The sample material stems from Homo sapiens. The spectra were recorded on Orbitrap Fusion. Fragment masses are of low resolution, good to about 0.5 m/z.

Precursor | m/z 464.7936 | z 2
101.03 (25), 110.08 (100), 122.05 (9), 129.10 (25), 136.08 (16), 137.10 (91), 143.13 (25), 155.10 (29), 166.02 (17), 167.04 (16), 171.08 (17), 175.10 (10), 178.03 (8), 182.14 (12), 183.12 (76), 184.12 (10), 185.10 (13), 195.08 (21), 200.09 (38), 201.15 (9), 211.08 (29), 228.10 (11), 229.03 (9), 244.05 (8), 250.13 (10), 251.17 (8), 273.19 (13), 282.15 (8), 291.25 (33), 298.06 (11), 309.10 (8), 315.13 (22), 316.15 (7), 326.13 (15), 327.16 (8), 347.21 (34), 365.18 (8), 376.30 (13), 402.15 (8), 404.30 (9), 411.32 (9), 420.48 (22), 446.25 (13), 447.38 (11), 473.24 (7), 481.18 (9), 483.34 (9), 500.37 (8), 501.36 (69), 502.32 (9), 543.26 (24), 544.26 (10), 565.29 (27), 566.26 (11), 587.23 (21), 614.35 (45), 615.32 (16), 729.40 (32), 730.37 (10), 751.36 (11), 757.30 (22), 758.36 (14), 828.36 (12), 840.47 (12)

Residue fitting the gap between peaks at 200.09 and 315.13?
Between the peaks lies a gap of 115.04, matching aspartate (D), for which the residue mass is 115.03.

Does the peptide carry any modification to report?
Yes. To report: a heavy SILAC label on K7 and a heavy SILAC label on K8.

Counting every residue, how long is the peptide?
Residue count: 8.

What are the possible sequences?
AQDLPLK[+8.0142]K[+8.0142] [very strong]

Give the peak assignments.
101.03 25 ?
110.08 100 ?
122.05 9 ?
129.10 25 ?
136.08 16 ?
137.10 91 y1-H2O
143.13 25 ?
155.10 29 y1
166.02 17 ?
167.04 16 ?
171.08 17 ?
175.10 10 ?
178.03 8 ?
182.14 12 b2-H2O
183.12 76 b2-NH3
184.12 10 ?
185.10 13 ?
195.08 21 ?
200.09 38 b2
201.15 9 ?
211.08 29 ?
228.10 11 ?
229.03 9 ?
244.05 8 ?
250.13 10 ?
251.17 8 ?
273.19 13 y2-H2O
282.15 8 ?
291.25 33 y2
298.06 11 b3-NH3
309.10 8 ?
315.13 22 b3
316.15 7 ?
326.13 15 ?
327.16 8 ?
347.21 34 ?
365.18 8 ?
376.30 13 ?
402.15 8 ?
404.30 9 y3
411.32 9 ?
420.48 22 ?
446.25 13 ?
447.38 11 ?
473.24 7 ?
481.18 9 ?
483.34 9 ?
500.37 8 ?
501.36 69 y4
502.32 9 y4 13C
543.26 24 ?
544.26 10 ?
565.29 27 ?
566.26 11 ?
587.23 21 ?
614.35 45 y5
615.32 16 y5 13C
729.40 32 y6
730.37 10 y6 13C
751.36 11 ?
757.30 22 ?
758.36 14 ?
828.36 12 ?
840.47 12 y7-NH3

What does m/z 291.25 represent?
The peak at m/z 291.25 is assigned to y2, which represents the last 2 residues (KK), charge 1+.